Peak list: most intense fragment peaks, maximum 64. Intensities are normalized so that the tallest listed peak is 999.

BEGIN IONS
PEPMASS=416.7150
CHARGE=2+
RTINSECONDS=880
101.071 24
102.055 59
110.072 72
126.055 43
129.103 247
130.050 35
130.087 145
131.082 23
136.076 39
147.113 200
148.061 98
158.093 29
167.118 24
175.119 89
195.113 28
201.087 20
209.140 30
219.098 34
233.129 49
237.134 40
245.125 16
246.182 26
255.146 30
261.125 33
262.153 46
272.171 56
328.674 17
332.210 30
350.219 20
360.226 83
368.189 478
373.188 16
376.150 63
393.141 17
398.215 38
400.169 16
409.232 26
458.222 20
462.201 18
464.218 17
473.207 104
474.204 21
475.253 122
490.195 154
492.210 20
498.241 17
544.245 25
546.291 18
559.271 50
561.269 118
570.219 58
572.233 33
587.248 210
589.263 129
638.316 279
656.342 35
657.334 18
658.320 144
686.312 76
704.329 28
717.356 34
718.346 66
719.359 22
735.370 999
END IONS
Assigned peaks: y1 +K = 147.113, y2 +V = 246.182, y3 +N = 360.226, y4 +D = 475.253, y5 +Y = 638.316, y6 +P = 735.370, y6++ = 368.189, b2 +PP = 195.113, b4 +YD = 473.207, b5 +N = 587.248, b6 +V = 686.312, y1-H2O = 129.103, y1-NH3 = 130.087, y4-NH3 = 458.222, y6-H2O = 717.356, y6-NH3 = 718.346, b5-NH3 = 570.219, a2 = 167.118, a6 = 658.320, int(PY-CO) = 233.129, int(PY) = 261.125, int(PYD) = 376.150, int(YDN) = 393.141, int(PYDN) = 490.195, int(YDNV) = 492.210, int(PYDNV) = 589.263, imm(Y) = 136.076
Best candidate: PPYDNVK (high, 99%)
PTMs: none; Monoisotopic mass: 831.4127 Da; Matched intensity: 74%; Bonds covered: 6 of 6; Neutral mass: 831.415 Da

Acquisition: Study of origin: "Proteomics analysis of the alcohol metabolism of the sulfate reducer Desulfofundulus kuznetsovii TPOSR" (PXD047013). Organism: Desulfofundulus sp. TPOSR. Sample conditions: strain: TPOSR (DSM 110707); genome: GCF_011393055.1; material: cells; treatment: lactate (20 mM) as electron donor; time: mid-exponential phase. Digested with trypsin. MS2 spectra: HCD, acquired on Orbitrap Exploris 480.